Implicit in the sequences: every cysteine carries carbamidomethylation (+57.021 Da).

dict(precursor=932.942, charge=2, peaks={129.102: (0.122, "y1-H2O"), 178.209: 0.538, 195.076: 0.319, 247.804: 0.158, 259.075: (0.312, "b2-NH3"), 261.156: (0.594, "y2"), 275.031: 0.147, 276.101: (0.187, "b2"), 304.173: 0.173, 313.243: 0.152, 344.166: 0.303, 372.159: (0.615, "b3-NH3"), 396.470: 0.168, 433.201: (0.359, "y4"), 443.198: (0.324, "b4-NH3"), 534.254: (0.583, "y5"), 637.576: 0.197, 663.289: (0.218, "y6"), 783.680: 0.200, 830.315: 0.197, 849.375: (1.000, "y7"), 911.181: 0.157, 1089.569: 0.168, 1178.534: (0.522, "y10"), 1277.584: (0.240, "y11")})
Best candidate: QM(+15.99)IAQVDTIWETGDNK [confident]
Calculated mass: 1863.8673 Da; Bonds covered: 8 of 15

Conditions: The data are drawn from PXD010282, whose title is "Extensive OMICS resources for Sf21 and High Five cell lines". The study's record names Spodoptera frugiperda and Trichoplusia ni. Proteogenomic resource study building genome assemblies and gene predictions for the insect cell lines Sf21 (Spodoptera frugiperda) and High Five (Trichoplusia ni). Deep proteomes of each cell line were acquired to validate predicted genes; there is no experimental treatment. Conditions of this sample: strain: High Five; material: cells; extract: tryptic peptides, high pH reversed-phase prefractionated; method: MaxQuant Andromeda peak list, HCD FTMS. For digestion, trypsin was used. The software merged each recognised isotope cluster into one peak at charge 1.